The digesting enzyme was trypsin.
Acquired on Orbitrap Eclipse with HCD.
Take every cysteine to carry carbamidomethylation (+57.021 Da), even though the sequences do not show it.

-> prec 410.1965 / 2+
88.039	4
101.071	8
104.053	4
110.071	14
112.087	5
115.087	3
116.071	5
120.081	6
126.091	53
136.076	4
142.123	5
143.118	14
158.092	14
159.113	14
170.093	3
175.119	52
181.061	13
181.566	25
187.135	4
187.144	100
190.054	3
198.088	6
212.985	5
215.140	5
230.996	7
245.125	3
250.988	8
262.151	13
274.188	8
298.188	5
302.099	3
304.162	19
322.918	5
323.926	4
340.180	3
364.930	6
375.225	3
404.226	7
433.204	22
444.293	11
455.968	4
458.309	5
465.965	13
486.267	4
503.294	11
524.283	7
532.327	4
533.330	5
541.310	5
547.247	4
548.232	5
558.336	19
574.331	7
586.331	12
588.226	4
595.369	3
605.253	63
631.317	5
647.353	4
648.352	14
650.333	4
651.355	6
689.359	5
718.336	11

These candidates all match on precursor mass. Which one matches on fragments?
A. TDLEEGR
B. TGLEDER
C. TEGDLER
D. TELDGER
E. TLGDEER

Option: E; peptide: TLGDEER.

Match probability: 99%
Annotation:
ion	m/z
Imm-D	88.039
Imm-R-NH3	112.087
y1-NH3	158.092
y1	175.119
a2	187.144
b2	215.140
internal GDE	302.099
y2	304.162
y3	433.204
y4	548.232
y5-NH3	588.226
y5	605.253
y6	718.336